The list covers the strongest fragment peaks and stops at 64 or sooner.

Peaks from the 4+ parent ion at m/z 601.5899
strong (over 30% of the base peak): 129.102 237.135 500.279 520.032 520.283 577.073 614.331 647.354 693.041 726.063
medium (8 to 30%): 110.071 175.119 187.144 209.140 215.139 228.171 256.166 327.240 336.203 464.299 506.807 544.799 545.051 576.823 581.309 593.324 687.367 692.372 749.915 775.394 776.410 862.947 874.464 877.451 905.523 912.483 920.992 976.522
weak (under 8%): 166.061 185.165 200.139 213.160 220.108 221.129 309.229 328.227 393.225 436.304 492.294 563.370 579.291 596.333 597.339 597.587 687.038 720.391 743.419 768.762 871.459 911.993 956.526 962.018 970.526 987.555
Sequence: VKVHVVGADGTGRDRIPAWITR
Confidence: 0.90
Not ruled out: none close
Formula: C106H175N35O29; Monoisotopic mass: 2402.3295 Da; Intensity explained: 80%; Bonds covered: 10 of 21; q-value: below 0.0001; Source protein: 1,4-alpha-glucan branching enzyme (Amuc_1751, B2UML3); Location: 116-137
Assignments: imm H (110.071) | y1+ (175.119) | int. IT-CO (187.144) | int. VH-CO (209.140) | int. IT (215.139) | b2+ (228.171) | int. VH (237.135) | int. VVG (256.166) | b3-H2O+ (309.229) | b3+ (327.240) | int. VHV (336.203) | int. HVVG (393.225) | a4+ (436.304) | b4+ (464.299) | y13+++ (500.279) | y8++ (506.807) | y19++++ (520.032) | y19++++ 13C (520.283) | y20++++ (544.799) | y20++++ 13C (545.051) | b5+ (563.370) | y21++++ (576.823) | y21++++ 13C (577.073) | y16+++ (581.309) | parent-NH3++++ (597.339) | parent-NH3++++ 13C (597.587) | y17+++ (614.331) | y18+++ (647.354) | b14-H2O++ (687.367) | y19+++ (693.041) | y20+++ (726.063) | y6+ (743.419) | y13++ (749.915) | y21+++ (768.762) | y16-NH3++ (862.947) | y16++ (871.459) | b9+ (905.523) | y17-H2O++ (911.993) | y17-NH3++ (912.483) | y17++ (920.992) | y18-NH3++ (962.018) | y18++ (970.526)

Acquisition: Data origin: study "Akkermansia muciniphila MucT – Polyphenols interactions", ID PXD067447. The specimen is from Akkermansia muciniphila ATCC BAA-835. Experimental condition: strain: MucT (ATCC BAA-835); material: cells; medium: basal medium; treatment: vehicle control; time: 21 h. Enzymatic digestion was performed using trypsin. MS/MS on Orbitrap Exploris 480, fragmentation by HCD.